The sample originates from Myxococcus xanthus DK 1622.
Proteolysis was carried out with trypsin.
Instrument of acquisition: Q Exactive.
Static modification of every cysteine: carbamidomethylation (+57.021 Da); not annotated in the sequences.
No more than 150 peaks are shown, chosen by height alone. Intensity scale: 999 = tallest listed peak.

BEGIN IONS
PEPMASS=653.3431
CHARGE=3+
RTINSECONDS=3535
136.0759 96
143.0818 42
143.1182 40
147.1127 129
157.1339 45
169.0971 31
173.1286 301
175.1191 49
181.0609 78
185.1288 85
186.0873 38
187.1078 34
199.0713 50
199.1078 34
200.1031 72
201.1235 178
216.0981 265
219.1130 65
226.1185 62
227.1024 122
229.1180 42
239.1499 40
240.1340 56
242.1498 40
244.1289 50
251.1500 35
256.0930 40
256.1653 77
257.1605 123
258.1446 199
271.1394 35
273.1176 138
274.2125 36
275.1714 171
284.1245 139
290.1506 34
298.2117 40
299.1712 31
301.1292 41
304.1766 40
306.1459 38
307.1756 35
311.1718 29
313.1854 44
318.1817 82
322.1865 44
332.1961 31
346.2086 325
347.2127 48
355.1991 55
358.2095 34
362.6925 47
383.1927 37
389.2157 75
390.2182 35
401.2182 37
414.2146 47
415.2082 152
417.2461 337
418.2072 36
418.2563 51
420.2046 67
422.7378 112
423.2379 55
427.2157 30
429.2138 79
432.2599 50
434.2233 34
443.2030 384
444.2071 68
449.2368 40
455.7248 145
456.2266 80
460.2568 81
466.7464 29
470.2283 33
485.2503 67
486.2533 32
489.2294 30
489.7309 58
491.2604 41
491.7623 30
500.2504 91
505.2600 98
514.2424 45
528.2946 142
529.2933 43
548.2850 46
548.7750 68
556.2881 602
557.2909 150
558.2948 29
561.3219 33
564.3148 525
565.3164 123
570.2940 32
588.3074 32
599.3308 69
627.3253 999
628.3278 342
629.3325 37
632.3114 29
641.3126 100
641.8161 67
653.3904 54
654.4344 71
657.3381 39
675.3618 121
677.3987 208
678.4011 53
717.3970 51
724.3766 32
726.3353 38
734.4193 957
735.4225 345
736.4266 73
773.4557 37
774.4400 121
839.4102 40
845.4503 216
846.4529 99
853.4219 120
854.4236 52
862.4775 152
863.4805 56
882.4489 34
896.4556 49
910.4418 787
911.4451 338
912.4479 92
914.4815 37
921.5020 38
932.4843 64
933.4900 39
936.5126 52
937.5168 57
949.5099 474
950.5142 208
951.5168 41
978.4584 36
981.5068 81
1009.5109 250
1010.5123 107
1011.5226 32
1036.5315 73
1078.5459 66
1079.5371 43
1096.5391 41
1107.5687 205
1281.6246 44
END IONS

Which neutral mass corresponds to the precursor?
1957.007 Da = 3 × (m/z − 1.00728).

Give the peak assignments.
[(147.1127, "y1"), (275.1714, "y2"), (346.2086, "y3"), (417.2461, "y4"), (564.3148, "y5"), (677.3987, "y6"), (734.4193, "y7"), (862.4775, "y8"), (949.5099, "y9"), (143.0818, "b2"), (306.1459, "b3"), (443.2030, "b4"), (556.2881, "b5"), (627.3253, "b6"), (724.3766, "b7"), (362.6925, "b7++"), (853.4219, "b8"), (427.2157, "b8++"), (910.4418, "b9"), (455.7248, "b9++"), (1009.5109, "b10"), (505.2600, "b10++"), (1096.5391, "b11"), (548.7750, "b11++"), (1281.6246, "b13"), (641.3126, "b13++"), (257.1605, "y2-H2O"), (258.1446, "y2-NH3"), (717.3970, "y7-NH3"), (845.4503, "y8-NH3"), (932.4843, "y9-NH3"), (466.7464, "y9-NH3++"), (418.2072, "b8-H2O++"), (632.3114, "b13-H2O++"), (415.2082, "a4"), (528.2946, "a5"), (599.3308, "a6"), (882.4489, "a9"), (157.1339, "internal-IA-CO"), (169.0971, "internal-AP"), (185.1288, "internal-IA"), (186.0873, "internal-QG"), (187.1078, "internal-VS"), (199.1078, "internal-PE-CO"), (200.1031, "internal-AQ"), (216.0981, "internal-SQ"), (219.1130, "internal-FA"), (226.1185, "internal-GVS-H2O"), (227.1024, "internal-PE"), (244.1289, "internal-GVS"), (251.1500, "internal-HI"), (271.1394, "internal-AAQ"), (273.1176, "internal-SQG"), (284.1245, "internal-PEG"), (290.1506, "internal-FAA"), (299.1712, "internal-QGL"), (301.1292, "internal-YH"), (318.1817, "internal-GLF"), (322.1865, "internal-HIA"), (332.1961, "internal-LFA"), (383.1927, "internal-PEGV"), (389.2157, "internal-GLFA"), (414.2146, "internal-YHI"), (470.2283, "internal-PEGVS"), (485.2503, "internal-AYHI"), (136.0759, "immonium Y"), (347.2127, "y3 iso1"), (390.2182, "internal-GLFA iso1"), (444.2071, "b4 iso1"), (456.2266, "b9++ iso1"), (486.2533, "internal-AYHI iso1"), (529.2933, "a5 iso1"), (557.2909, "b5 iso1"), (558.2948, "b5 iso2"), (565.3164, "y5 iso1"), (628.3278, "b6 iso1"), (629.3325, "b6 iso2"), (641.8161, "b13++ iso1"), (678.4011, "y6 iso1"), (735.4225, "y7 iso1"), (736.4266, "y7 iso2"), (846.4529, "y8-NH3 iso1"), (854.4236, "b8 iso1"), (863.4805, "y8 iso1"), (911.4451, "b9 iso1"), (912.4479, "b9 iso2"), (933.4900, "y9-NH3 iso1"), (950.5142, "y9 iso1"), (951.5168, "y9 iso2"), (1010.5123, "b10 iso1"), (1011.5226, "b10 iso2")]

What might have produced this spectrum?
AAYHIAPEGVSQGLFAAQK [0.99]

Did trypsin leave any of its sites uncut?
It has none.

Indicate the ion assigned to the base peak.
m/z: 627.3253 | Ion: b6 | Description: the first 6 residues (AAYHIA), charge 1+

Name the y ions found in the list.
y1, y2, y3, y4, y5, y6, y7, y8 and y9.

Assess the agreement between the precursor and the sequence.
That is an error of +0.9 ppm, since the calculated m/z is 653.3425.